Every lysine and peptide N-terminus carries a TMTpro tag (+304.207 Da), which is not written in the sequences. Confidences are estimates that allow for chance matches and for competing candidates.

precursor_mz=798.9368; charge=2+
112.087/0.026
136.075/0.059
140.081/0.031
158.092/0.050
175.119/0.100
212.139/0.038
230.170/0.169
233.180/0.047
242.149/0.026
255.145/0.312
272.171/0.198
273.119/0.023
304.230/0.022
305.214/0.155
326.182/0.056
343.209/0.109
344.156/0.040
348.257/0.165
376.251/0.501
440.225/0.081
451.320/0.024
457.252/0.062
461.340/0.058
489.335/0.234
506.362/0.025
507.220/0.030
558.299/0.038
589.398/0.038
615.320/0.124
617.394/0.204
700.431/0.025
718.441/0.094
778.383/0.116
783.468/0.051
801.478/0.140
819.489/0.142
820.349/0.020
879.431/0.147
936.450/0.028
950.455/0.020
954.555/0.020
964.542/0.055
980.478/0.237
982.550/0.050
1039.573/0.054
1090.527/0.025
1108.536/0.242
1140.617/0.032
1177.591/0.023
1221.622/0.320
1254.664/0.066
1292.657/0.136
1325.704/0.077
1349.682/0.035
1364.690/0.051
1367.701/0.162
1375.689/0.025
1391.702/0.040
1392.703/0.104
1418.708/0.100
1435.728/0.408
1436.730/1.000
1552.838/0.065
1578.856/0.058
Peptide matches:
1) ALQTTYGTNAPR (high, 99%)
PTMs: only the fixed ones; Formula: C63[13C]7H114N18[15N]2O22; Theoretical neutral mass: 1595.8592 Da; Protein match: Aflatoxin B1 aldehyde reductase member 2 (Akr7a2, Q8CG76); Taxon: Mus musculus; Precursor neutral mass: 1595.859 Da; Order not shown by the fragments: none
Peak identities: 112.09 -> imm(R-17), 136.08 -> imm(Y), 158.09 -> y1-17, 175.12 -> y1, 242.15 -> internal LQ, 255.15 -> y2-17, 272.17 -> y2, 273.12 -> internal GTN, 305.21 -> whole tag, 326.18 -> y3-17, 343.21 -> y3, 344.16 -> internal GTNA, 348.26 -> a1, 376.25 -> b1, 457.25 -> y4, 461.34 -> a2, 489.34 -> b2, 558.30 -> y5, 589.40 -> a3, 615.32 -> y6, 617.39 -> b3, 700.43 -> b4-18, 718.44 -> b4, 778.38 -> y7, 801.48 -> b5-18, 819.49 -> b5, 879.43 -> y8, 954.56 -> a6, 964.54 -> b6-18, 980.48 -> y9, 982.55 -> b6, 1039.57 -> b7, 1090.53 -> y10-18, 1108.54 -> y10, 1140.62 -> b8, 1221.62 -> y11, 1254.66 -> b9, 1325.70 -> b10

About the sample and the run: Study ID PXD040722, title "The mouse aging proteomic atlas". The sample was taken from Mus musculus. The sample: strain: C57BL/6J; genotype: wild type; mixed in run: ages 6, 15, 24 and 30 months. Peptides were produced with trypsin as the protease. The mass spectrometer was Orbitrap Fusion Lumos.